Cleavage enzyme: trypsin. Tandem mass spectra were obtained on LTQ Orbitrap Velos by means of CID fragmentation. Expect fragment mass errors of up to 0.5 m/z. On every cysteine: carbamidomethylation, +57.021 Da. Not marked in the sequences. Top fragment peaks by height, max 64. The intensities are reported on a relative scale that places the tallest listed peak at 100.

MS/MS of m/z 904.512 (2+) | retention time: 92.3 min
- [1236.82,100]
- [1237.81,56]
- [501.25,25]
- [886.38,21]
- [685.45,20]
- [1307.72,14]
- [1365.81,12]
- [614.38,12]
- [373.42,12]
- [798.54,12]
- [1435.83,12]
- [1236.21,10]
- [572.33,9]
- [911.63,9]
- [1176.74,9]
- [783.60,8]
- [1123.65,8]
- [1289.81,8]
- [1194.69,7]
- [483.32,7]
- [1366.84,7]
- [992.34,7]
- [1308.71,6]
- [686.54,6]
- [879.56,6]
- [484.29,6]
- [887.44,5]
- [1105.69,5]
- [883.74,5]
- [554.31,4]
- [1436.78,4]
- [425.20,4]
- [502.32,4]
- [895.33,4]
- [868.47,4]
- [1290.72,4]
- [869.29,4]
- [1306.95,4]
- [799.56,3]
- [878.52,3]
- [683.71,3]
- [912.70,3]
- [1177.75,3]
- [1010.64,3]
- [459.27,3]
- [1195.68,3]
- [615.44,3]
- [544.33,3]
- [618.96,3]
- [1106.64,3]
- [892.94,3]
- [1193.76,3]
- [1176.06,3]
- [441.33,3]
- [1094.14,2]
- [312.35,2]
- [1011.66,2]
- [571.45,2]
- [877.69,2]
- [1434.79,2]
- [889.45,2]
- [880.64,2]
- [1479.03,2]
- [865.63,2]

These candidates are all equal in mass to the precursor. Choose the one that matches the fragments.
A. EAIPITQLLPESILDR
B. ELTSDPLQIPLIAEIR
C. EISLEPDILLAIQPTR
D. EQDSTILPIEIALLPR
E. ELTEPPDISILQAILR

C

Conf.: 99%
Peak identities: y3 373.42; y4 501.25; y5 614.38; y6 685.45; y7 798.54; y8 911.63; y11 1236.82; y11++ 618.96; y12 1365.81; y13 1479.03; y14++ 783.60; b5 572.33; b9 1010.64; b10 1123.65; b11 1194.69; b12 1307.72; b13 1435.83; y4-H2O 483.32; b4-H2O 425.20; b5-H2O 554.31; b8-H2O 879.56; b10-H2O 1105.69; b11-H2O 1176.74; b12-H2O 1289.81; a5 544.33; y4 isotope 502.32; y5 isotope 615.44; y6 isotope 686.54; y7 isotope 799.56; b8-H2O isotope 880.64; y8 isotope 912.70; b9 isotope 1011.66; b10-H2O isotope 1106.64; b11-H2O isotope 1177.75; b11 isotope 1195.68; y11 isotope 1237.81; b12-H2O isotope 1290.72; b12 isotope 1308.71; y12 isotope 1366.84; b13 isotope 1436.78